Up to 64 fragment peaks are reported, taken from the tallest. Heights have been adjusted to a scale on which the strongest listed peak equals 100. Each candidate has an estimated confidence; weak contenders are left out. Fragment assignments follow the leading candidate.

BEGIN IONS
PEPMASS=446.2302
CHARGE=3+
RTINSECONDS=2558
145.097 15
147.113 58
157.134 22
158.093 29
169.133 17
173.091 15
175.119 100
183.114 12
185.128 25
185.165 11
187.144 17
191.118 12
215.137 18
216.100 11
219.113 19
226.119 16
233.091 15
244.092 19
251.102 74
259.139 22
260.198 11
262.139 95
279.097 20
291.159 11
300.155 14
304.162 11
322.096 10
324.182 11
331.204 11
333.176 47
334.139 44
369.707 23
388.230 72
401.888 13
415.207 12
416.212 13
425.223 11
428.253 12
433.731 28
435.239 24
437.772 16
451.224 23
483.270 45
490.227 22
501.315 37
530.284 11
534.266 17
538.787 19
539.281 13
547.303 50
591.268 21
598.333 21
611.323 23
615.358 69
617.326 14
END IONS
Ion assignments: 175.119 = y(1) +R; 435.239 = y(3) +PY; 369.707 = y(5)^2 +FR; 433.731 = y(6)^2 +Q; 483.270 = y(7)^2 +V; 547.303 = y(8)^2 +Q; 611.323 = y(9)^2 +Q; 244.092 = b(2) +DQ; 158.093 = y(1)-NH3; 425.223 = y(6)-NH3^2; 538.787 = y(8)-NH3^2; 216.100 = a(2)
Likeliest peptide: DQQVQFRPYR (confidence 99%)
Modifications: none | Molecular formula: C59H89N19O17 | Monoisotopic mass: 1335.6684 Da | Error: +0.3 ppm | Protein: ABC-type transporter, auxilary periplasmic component involved in toluene tolerance (ttg2D, Q1LI99) | Protein positions: 117-126 | Species: Cupriavidus metallidurans

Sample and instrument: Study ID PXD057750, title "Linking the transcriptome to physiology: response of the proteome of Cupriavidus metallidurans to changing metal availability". Organism(s): Cupriavidus metallidurans CH34. Sample details: medium: Tris-buffered mineral salt medium with sodium gluconate. Proteins were proteolysed with trypsin. Precursors were fragmented using HCD; instrument: Orbitrap Exploris 480.